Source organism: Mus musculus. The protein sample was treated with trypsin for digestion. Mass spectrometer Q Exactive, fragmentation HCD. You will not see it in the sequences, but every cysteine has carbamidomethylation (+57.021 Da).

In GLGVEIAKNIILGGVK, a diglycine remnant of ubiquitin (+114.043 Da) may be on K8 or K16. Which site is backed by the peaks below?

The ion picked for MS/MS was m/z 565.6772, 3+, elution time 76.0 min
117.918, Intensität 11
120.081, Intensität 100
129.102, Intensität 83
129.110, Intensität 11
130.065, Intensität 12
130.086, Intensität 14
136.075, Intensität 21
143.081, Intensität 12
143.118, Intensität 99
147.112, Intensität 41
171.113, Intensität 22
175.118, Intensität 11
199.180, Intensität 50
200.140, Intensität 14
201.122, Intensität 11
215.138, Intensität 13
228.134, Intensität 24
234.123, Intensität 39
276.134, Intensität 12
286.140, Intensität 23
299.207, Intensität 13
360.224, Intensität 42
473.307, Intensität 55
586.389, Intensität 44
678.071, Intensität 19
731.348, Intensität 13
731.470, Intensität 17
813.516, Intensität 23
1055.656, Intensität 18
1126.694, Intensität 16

Site assignment: K8 (GLGVEIAK(gg)NIILGGVK). A modification at K8 accounts for y1 at 147.112, y5 at 473.307 and y6 at 586.389, whereas one at K16 does not.

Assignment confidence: near certain, 99%
Identified fragments:
mz,ion
129.102,y1-H2O
130.086,y1-NH3
143.118,a2
147.112,y1
171.113,b2
200.140,a3
228.134,b3
286.140,GVE internal
360.224,y4
473.307,y5
586.389,y6
813.516,y8
1055.656,y9
1126.694,y10